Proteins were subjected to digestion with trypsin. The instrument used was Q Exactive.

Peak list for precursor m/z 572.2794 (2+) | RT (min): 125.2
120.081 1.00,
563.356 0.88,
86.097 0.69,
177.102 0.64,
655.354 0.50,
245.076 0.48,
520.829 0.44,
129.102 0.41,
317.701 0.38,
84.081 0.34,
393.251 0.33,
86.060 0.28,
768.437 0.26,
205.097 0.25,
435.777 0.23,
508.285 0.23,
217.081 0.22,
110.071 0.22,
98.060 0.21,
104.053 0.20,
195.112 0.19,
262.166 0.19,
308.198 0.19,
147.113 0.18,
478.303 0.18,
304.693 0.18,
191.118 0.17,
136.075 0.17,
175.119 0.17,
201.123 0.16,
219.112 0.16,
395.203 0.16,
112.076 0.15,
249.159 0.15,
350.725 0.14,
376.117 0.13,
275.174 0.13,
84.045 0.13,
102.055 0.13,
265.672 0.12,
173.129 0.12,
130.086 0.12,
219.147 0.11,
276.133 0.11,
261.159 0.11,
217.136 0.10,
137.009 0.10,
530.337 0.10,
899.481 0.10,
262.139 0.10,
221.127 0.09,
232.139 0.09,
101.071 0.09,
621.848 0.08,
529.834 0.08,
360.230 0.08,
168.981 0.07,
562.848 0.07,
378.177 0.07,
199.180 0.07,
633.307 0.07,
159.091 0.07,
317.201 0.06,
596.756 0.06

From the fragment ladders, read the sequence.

Taking the precursor at m/z 572.2794 with its charge of 2+, we get a neutral mass of 1142.544 Da.

The y series is read from the C-terminus and starts from water plus a proton (19.018):
y1 175.119: +156.101 = R
y2 232.139: +57.020 = G
y3 395.203: +163.064 = Y
y4 508.285: +113.082 = L/I
y5 655.354: +147.069 = F
y6 768.437: +113.083 = L/I
y7 899.481: +131.044 = M
Last y -> MH+ (whole peptide): 244.07 = a gap, perhaps D + E, or M(+15.99) + P

b ladder, starting at 1.007 for a proton, read from the N-terminus:
b2 245.076: +244.069 = a gap, perhaps D + E, or M(+15.99) + P
b3 376.117: +131.041 = M

Putting the steps together: [gap 244.069]MLFLYGR. This is not a full sequence. Each L may be isoleucine.

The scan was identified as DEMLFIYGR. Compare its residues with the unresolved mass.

- DE: calculated 244.070, observed 244.069
The whole peptide comes to 1142.543 Da, against 1142.544 measured.

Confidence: near certain, 99%
Peaks accounted for: 175.12 [y1]; 232.14 [y2]; 395.20 [y3]; 508.29 [y4]; 655.35 [y5]; 768.44 [y6]; 899.48 [y7]; 245.08 [b2]; 376.12 [b3]; 378.18 [y3-NH3]; 217.08 [a2]; 84.05 [imm E-H2O]; 86.10 [imm L/I]; 102.06 [imm E]; 104.05 [imm M]; 120.08 [imm F]; 136.08 [imm Y]